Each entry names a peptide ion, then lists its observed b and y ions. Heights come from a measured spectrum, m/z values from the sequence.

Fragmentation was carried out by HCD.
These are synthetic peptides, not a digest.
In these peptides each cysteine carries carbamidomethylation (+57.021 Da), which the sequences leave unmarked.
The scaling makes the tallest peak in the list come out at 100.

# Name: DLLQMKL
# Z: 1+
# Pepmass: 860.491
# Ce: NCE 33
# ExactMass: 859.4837
mass,int,Ion
132.102,3.00,y1
229.118,100.00,b2
260.197,50.98,y2
342.202,95.02,b3
391.237,32.01,y3
470.261,54.98,b4
519.296,20.00,y4
601.301,13.00,b5
632.380,12.00,y5
729.396,3.00,b6
745.464,5.00,y6

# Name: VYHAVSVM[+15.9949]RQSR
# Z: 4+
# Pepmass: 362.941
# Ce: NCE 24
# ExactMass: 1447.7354
mass,int,Ion
175.119,5.00,y1
262.151,2.00,y2
347.177,5.00,y5^2
390.210,3.00,y3
396.208,60.99,y10^3
396.538,37.99,b10^3
396.711,6.00,y6^2
400.198,11.00,b3
440.227,36.01,y7^2
450.563,100.00,y11^3
471.235,7.00,b4
489.761,16.00,y8^2
525.280,89.99,y9^2
593.809,7.00,y10^2
594.303,5.00,b10^2
657.336,1.00,b6

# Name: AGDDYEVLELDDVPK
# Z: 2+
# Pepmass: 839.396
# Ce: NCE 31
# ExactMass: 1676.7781
mass,int,Ion
129.066,10.00,b2
147.113,8.00,y1
244.093,22.00,b3
244.166,100.00,y2
343.234,17.00,y3
359.120,40.99,b4
458.261,17.00,y4
522.183,13.00,b5
573.288,17.00,y5
651.226,20.00,b6
686.372,27.00,y6
750.294,13.00,b7
815.415,35.01,y7
863.378,4.00,b8
928.499,64.01,y8
992.421,3.00,b9
1027.567,42.99,y9
1156.610,29.00,y10
1319.673,9.00,y11
1434.700,3.00,y12

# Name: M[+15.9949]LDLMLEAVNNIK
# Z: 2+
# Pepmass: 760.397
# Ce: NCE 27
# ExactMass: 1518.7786
mass,int,Ion
147.113,11.00,y1
260.197,5.00,y2
261.127,60.99,b2
374.240,7.00,y3
376.154,73.00,b3
488.283,28.00,y4
489.238,42.99,b4
587.351,20.00,y5
620.278,30.00,b5
658.388,40.99,y6
733.362,14.00,b6
787.431,64.01,y7
862.405,7.00,b7
900.515,100.00,y8
933.442,6.00,b8
1031.555,77.00,y9
1144.639,38.99,y10
1146.553,2.00,b10
1259.666,58.01,y11
1372.750,5.00,y12
1373.680,5.00,b12

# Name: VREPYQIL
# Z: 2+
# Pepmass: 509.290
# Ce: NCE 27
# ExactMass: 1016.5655
mass,int,Ion
132.102,14.00,y1
245.186,18.01,y2
256.177,2.00,b2
323.171,4.00,b5^2
385.219,3.00,b3
387.201,33.01,b6^2
443.743,7.00,b7^2
482.272,5.00,b4
645.336,28.00,b5
773.394,100.00,b6
886.478,21.00,b7

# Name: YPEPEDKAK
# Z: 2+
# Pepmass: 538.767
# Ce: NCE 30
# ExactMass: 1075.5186
mass,int,Ion
147.113,7.00,y1
218.150,5.00,y2
261.123,23.00,b2
344.187,7.00,y6^2
346.245,9.00,y3
390.166,24.00,b3
408.709,2.00,y7^2
457.235,100.00,y8^2
461.272,5.00,y4
590.314,2.00,y5
687.367,89.99,y6
731.288,6.00,b6
816.410,26.00,y7
859.383,3.00,b7
913.463,18.01,y8
930.420,4.00,b8

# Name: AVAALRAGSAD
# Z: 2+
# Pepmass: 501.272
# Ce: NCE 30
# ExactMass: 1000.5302
mass,int,Ion
134.045,6.00,y1
171.113,39.99,b2
205.082,4.00,y2
242.150,16.00,b3
313.187,5.00,b4
327.208,2.00,b7^2
380.701,2.00,y8^2
416.220,3.00,y9^2
420.173,1.00,y5
576.274,10.00,y6
582.372,3.00,b6
653.409,1.00,b7
689.358,21.00,y7
710.431,3.00,b8
760.395,28.00,y8
797.463,5.00,b9
831.432,100.00,y9
868.500,2.00,b10

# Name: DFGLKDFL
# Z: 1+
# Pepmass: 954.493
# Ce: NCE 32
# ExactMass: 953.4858
mass,int,Ion
263.103,24.00,b2
320.124,100.00,b3
433.208,12.00,b4
522.292,38.99,y4
561.303,17.00,b5
635.376,4.00,y5
676.330,40.99,b6
692.398,6.00,y6
823.398,18.01,b7
839.466,6.00,y7

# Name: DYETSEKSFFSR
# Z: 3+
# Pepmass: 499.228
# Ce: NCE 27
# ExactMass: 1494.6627
mass,int,Ion
175.119,4.00,y1
262.151,3.00,y2
279.098,17.00,b2
386.211,3.00,y6^2
408.140,4.00,b3
409.219,9.00,y3
450.732,3.00,y7^2
494.248,18.99,y8^2
544.772,58.98,y9^2
556.288,6.00,y4
609.293,100.00,y10^2
643.320,13.00,y5
690.825,4.00,y11^2
771.415,5.00,y6
900.457,2.00,y7
940.389,2.00,b8
987.489,3.00,y8

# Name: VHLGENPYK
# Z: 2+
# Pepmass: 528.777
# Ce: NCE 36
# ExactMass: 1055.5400
mass,int,Ion
147.113,17.00,y1
237.135,100.00,b2
310.176,12.00,y2
325.666,2.00,b6^2
350.219,21.00,b3
374.193,1.00,b7^2
407.229,58.01,y3
479.243,43.99,y8^2
521.272,14.00,y4
536.283,5.00,b5
650.314,36.01,y5
707.336,43.99,y6
747.378,1.00,b7
820.420,62.01,y7
957.479,3.00,y8

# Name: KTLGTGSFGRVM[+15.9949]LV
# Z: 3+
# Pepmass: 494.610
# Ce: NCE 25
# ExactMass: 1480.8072
mass,int,Ion
118.086,23.00,y1
231.170,18.99,y2
323.182,4.00,b7^2
343.234,1.00,b3
378.206,2.00,y3
396.716,2.00,b8^2
419.236,9.00,y7^2
462.752,2.00,y8^2
477.274,1.00,y4
501.303,3.00,b5
503.277,5.00,b10^2
552.812,12.00,b11^2
558.325,7.00,b6
626.329,97.02,b12^2
626.840,64.01,y12^2
633.375,2.00,y5
645.357,16.00,b7
682.871,100.00,b13^2
690.397,20.00,y6
837.465,6.00,y7

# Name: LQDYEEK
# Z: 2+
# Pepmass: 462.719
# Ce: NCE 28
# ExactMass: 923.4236
mass,int,Ion
147.113,12.00,y1
242.150,30.00,b2
276.155,15.00,y2
357.177,4.00,b3
405.198,5.00,y3
406.177,6.00,y6^2
568.261,15.00,y4
649.283,1.00,b5
683.288,100.00,y5
811.347,37.01,y6

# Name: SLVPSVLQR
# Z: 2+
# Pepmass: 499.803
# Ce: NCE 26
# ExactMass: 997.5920
mass,int,Ion
201.123,49.00,b2
300.192,12.00,b3
350.211,64.01,y6^2
399.745,12.00,y7^2
416.262,2.00,y3
515.330,3.00,y4
602.362,6.00,y5
699.415,100.00,y6
798.483,8.00,y7

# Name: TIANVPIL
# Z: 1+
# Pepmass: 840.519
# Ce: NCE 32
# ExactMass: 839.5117
mass,int,Ion
215.139,45.00,b2
245.186,9.00,y2
286.176,24.00,b3
342.239,100.00,y3
400.219,87.99,b4
441.307,11.00,y4
499.287,77.98,b5
596.340,4.00,b6